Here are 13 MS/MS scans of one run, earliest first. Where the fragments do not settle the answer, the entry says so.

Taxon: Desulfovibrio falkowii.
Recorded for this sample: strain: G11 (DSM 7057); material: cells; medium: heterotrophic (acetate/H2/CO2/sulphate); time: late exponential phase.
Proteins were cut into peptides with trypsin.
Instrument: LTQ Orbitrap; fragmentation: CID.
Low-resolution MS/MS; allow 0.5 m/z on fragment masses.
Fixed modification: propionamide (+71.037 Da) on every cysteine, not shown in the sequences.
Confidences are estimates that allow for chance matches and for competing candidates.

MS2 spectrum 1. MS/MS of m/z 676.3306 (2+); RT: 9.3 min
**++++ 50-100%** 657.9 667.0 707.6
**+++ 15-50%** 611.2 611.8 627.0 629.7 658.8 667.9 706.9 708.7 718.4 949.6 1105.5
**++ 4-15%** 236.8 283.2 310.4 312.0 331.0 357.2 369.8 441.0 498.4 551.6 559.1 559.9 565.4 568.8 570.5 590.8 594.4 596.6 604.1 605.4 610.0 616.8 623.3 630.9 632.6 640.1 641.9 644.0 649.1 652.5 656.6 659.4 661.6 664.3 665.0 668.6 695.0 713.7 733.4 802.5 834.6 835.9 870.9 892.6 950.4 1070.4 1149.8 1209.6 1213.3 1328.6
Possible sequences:
1) ESNAGGQPGGHLAR isolated at M+1 99%
Bond coverage: 5 of 13
Marked peaks: 707.6 y7, 892.6 y9, 949.6 y10, 331.0 b3, 1105.5 b12, 441.0 b5-H2O, 498.4 b6-H2O, 667.0 p-H2O(2+), 708.7 y7 isotope

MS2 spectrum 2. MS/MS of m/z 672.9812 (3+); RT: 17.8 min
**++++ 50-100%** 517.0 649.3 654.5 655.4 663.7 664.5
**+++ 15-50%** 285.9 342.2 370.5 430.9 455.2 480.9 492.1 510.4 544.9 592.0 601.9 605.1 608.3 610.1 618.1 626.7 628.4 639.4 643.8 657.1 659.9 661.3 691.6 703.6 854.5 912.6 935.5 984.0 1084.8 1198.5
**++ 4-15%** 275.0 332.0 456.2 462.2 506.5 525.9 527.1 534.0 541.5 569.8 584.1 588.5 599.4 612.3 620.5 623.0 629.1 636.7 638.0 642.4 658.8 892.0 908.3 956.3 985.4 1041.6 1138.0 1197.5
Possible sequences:
1) APETGAEADAAPGASASAQESK isolated at M+1 60%
Marked peaks: 649.3 y6, 517.0 y11(2+), 527.1 b6, 541.5 b12(2+), 569.8 b13(2+), 892.0 b20(2+), 935.5 y10 or b21(2+)

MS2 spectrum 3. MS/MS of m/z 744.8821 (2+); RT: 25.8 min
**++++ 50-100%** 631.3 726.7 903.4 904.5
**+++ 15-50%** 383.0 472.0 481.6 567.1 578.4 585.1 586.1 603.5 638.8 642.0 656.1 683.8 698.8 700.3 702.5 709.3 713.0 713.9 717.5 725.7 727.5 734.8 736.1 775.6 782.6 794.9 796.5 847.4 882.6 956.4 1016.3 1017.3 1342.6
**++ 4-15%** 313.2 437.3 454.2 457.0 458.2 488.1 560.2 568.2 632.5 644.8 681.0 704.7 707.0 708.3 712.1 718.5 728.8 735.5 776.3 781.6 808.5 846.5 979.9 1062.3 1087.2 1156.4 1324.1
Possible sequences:
1) ASNGAALGADGTNQIK isolated at M+1 80%
Marked peaks: 903.4 y9, 1016.3 y10, 472.0 b6, 585.1 b7, 713.0 b9, 383.0 b5-H2O, 567.1 b7-H2O, 735.5 p-H2O(2+), 736.1 p-NH3(2+), 904.5 y9 isotope

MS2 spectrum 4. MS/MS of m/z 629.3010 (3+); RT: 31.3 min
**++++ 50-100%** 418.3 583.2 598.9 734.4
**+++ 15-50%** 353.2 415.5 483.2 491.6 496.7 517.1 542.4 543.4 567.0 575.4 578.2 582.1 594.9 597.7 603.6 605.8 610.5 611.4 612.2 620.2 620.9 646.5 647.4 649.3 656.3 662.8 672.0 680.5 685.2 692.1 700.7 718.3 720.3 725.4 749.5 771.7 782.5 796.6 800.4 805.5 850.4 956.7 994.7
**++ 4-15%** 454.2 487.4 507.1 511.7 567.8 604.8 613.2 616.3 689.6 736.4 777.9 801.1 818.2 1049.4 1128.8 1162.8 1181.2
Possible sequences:
1) ADSASSHGSPLGEDGVAATR isolated at M+1 55%
Marked peaks: 418.3 y4, 689.6 y7, 543.4 y11(2+), 850.4 y18(2+), 567.0 y18(3+), 800.4 b9, 598.9 b13(2+), 734.4 b16(2+), 805.5 b18(2+), 725.4 b16-H2O(2+), 656.3 b7 or b14(2+)

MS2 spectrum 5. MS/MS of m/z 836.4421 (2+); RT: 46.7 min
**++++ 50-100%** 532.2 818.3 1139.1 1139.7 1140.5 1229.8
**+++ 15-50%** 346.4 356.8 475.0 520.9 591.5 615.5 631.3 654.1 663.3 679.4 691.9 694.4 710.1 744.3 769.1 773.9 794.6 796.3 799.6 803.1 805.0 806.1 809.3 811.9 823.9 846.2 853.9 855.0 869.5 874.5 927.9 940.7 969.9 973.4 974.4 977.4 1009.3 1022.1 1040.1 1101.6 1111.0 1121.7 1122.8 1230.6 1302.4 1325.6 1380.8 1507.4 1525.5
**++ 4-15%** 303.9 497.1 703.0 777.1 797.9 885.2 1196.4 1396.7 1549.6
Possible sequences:
1) AAGLEQQQTLVGEAQK isolated at M+1 99%
Bond coverage: 9 of 15
Marked peaks: 346.4 y3, 475.0 y4, 532.2 y5, 631.3 y6, 744.3 y7, 973.4 y9, 1101.6 y10, 1229.8 y11, 615.5 y11(2+), 1139.7 b11, 1325.6 b13, 1396.7 b14, 809.3 b8-NH3, 1230.6 y11 isotope

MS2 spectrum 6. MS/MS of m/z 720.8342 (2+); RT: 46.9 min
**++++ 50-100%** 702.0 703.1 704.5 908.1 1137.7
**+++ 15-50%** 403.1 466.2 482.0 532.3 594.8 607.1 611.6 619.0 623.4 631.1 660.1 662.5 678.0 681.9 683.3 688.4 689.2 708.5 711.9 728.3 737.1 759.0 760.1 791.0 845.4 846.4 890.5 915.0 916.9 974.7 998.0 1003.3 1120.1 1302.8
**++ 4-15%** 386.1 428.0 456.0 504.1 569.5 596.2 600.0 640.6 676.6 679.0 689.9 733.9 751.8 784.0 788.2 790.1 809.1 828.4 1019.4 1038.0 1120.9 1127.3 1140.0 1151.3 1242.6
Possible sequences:
1) CQYETLVENNR isolated at M+1 99%
Bond coverage: 7 of 10
Marked peaks: 403.1 y3, 532.3 y4, 631.1 y5, 845.4 y7, 974.7 y8, 1137.7 y9, 466.2 b3, 809.1 b6, 908.1 b7, 1151.3 b9, 386.1 y3-NH3, 828.4 y7-NH3, 1019.4 b8-H2O

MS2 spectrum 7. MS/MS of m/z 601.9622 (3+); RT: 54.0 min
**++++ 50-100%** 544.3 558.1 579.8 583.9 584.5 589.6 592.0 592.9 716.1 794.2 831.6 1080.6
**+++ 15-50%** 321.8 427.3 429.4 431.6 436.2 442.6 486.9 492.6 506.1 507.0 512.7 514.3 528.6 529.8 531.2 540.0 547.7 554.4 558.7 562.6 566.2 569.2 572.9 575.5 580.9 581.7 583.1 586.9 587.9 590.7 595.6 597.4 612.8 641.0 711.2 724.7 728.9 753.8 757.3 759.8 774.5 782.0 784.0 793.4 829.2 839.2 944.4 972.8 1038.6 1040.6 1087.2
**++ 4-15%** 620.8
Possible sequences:
1) GSALKALESDDPNSAEAK isolated at M+1 99%
Bond coverage: 6 of 17
Marked peaks: 716.1 y7, 794.2 y15(2+), 429.4 b9(2+), 486.9 b10(2+), 1087.2 b11, 544.3 b11(2+), 592.9 b12(2+), 793.4 b16(2+), 728.9 b15(2+) or y14-H2O(2+), 595.6 p-H2O(3+)

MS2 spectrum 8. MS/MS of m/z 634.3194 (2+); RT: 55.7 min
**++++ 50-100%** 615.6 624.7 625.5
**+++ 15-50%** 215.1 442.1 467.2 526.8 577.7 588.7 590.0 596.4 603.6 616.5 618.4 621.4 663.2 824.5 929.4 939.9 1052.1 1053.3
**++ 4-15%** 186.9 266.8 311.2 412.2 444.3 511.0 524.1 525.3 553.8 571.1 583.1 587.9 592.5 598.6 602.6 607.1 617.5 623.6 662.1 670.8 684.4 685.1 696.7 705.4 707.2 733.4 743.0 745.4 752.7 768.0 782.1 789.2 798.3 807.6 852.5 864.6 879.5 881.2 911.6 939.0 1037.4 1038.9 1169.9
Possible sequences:
1) LTIDQATGEYR isolated at M+1 99%
Bond coverage: 7 of 10
Marked peaks: 467.2 y3, 524.1 y4, 824.5 y7, 526.8 y9(2+), 577.7 y10(2+), 215.1 b2, 571.1 b5, 929.4 b9, 186.9 a2, 624.7 p-H2O(2+)

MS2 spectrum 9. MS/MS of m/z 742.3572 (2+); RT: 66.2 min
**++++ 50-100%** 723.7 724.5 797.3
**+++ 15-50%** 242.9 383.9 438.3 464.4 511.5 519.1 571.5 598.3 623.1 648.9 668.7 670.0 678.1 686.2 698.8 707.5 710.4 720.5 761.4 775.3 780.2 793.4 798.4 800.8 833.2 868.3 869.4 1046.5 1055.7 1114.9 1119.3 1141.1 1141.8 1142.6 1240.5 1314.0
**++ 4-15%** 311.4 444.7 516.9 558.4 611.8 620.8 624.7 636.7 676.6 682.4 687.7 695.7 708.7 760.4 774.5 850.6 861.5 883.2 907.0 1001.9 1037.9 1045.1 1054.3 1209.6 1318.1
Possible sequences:
1) GNAVSWASSGQSGFK isolated at M+1 70%
2) GN[+0.9840]AVSWASSGQSGFK 30%
Marked peaks for the leading candidate: 438.3 y4, 623.1 y6, 710.4 y7, 797.3 y8, 868.3 y9, 1054.3 y10, 571.5 y11(2+), 1240.5 y12, 620.8 y12(2+), 242.9 b3, 686.2 b7, 598.3 b6-NH3, 798.4 y8 isotope

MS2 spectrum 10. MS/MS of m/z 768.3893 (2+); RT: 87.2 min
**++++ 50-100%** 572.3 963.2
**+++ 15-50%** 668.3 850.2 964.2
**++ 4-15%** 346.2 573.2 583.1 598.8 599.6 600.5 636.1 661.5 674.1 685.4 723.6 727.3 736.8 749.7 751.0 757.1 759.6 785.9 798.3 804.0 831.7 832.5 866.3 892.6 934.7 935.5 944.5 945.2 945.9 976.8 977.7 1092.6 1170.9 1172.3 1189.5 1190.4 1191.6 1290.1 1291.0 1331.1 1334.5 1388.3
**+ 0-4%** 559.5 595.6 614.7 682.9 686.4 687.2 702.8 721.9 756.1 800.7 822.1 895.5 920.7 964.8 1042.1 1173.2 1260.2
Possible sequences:
1) SLYEEDLLPEAQK isolated at M+1 99%
Bond coverage: 5 of 12
Marked peaks: 572.3 y5, 685.4 y6, 798.3 y7, 1334.5 y11, 850.2 b7, 963.2 b8, 1189.5 b10, 895.5 y8-H2O, 945.2 b8-H2O, 668.3 y6-NH3 or y11(2+), 573.2 y5 isotope, 686.4 y6 isotope, 964.2 b8 isotope

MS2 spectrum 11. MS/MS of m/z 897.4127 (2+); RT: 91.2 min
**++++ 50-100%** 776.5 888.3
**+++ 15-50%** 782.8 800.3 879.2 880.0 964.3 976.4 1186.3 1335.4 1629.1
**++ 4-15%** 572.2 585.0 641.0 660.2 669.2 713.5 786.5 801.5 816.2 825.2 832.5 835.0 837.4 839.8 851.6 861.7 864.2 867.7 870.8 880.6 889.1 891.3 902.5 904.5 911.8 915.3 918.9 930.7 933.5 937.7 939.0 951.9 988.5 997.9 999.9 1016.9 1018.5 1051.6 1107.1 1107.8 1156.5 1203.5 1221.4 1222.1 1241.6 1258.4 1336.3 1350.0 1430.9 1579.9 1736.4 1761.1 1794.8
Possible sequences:
1) QTDINNMSIWEDAQK isolated at M+1 95%
Bond coverage: 6 of 14
Marked peaks: 776.5 y6, 976.4 y8, 1221.4 y10, 1335.4 y11, 782.8 y13(2+), 572.2 b5, 1203.5 b10, 669.2 b6-NH3, 800.3 b7-NH3, 888.3 p-H2O(2+), 1336.3 y11 isotope

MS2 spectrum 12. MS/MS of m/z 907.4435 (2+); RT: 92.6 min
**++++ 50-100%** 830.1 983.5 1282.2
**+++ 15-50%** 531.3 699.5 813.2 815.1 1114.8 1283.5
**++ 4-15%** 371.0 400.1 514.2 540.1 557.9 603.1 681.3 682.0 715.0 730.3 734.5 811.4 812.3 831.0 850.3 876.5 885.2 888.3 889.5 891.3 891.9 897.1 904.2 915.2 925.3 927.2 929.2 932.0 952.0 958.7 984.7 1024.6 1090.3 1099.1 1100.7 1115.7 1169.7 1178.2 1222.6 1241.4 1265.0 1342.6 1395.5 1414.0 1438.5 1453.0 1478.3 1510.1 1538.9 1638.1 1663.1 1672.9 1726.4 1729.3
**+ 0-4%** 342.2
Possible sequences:
1) NGEVADIMPGNALPMQR isolated at M+1 99%
Bond coverage: 7 of 16
Marked peaks: 531.3 y4, 983.5 y9, 1114.8 y10, 557.9 y10(2+), 1342.6 y12, 1414.0 y13, 850.3 y16(2+), 400.1 b4, 699.5 b7, 830.1 b8, 1169.7 b12, 514.2 y4-NH3, 811.4 y7-H2O, 681.3 b7-H2O, 831.0 b8 isotope, 1115.7 y10 isotope

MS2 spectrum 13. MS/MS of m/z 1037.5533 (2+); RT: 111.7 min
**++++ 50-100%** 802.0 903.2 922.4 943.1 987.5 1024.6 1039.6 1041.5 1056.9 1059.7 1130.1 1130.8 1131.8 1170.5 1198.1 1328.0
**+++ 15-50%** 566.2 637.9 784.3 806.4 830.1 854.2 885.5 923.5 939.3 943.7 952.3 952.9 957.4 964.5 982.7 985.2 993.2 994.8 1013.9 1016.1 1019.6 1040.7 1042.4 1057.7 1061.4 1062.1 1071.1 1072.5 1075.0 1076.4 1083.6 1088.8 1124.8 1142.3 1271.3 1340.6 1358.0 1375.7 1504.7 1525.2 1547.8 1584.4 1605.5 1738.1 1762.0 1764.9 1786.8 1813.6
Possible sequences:
1) VLVEQFNIGGITSPQDDLK isolated at M+1 99%
Bond coverage: 4 of 18
Marked peaks: 903.2 y8, 1130.8 y11, 566.2 y11(2+), 1504.7 y14, 987.5 y18(2+), 1170.5 b11, 1340.6 b13-H2O or y13-NH3